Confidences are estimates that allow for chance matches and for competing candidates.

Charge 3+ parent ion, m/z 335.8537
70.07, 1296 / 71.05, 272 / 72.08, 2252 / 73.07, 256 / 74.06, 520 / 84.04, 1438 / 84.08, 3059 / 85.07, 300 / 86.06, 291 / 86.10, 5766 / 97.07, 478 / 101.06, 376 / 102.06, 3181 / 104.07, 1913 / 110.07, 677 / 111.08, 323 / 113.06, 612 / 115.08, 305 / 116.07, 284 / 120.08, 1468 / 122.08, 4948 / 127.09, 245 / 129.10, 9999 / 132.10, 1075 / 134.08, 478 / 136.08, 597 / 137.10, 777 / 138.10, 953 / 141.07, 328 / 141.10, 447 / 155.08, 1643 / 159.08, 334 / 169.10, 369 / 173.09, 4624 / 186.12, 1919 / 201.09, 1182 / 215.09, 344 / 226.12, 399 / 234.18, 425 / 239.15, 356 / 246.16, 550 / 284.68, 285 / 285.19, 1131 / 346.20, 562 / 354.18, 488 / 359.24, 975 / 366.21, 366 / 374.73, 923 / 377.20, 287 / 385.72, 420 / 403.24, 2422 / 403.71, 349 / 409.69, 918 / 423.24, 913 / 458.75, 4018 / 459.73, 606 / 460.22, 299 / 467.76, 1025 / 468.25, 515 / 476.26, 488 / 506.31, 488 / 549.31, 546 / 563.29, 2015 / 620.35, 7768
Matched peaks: 84.04 imm(E-H2O); 84.08 imm(K-NH3); 86.10 imm(L/I); 102.06 imm(E); 120.08 imm(F); 173.09 a2; 201.09 b2; 246.16 y2; 359.24 y3; 366.21 y7-NH3^2; 374.73 y7^2; 403.24 y8^2; 458.75 b9^2; 467.76 y9^2; 506.31 y4; 620.35 y6
Top candidate: AEGKGGFIRA 99%
Theoretical neutral mass: 1004.5403 Da
Error: -1.0 ppm
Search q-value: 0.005
Species: Homo sapiens
Residues the ladder does not order: none

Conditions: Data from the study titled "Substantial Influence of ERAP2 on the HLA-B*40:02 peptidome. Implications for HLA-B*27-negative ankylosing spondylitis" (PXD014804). Sample origin: Homo sapiens. The study asks how the aminopeptidase ERAP2 shapes the peptide repertoire presented by HLA-B*40:02, an MHC class I allele linked to ankylosing spondylitis. HLA-B*40:02-bound peptides from wild-type and CRISPR ERAP2-knockout C1R-B*40:02 transfectant cells were compared by label-free quantitative LC-MS/MS, with three independent preparations per cell line. Sample conditions: strain: HMy2.C1R transfected with HLA-B*40:02; material: B lymphoblastoid cells; extract: HLA class I-bound peptides (W6/32 immunoaffinity, acid elution). No protease was used to prepare these peptides. Instrument: Q Exactive, HCD.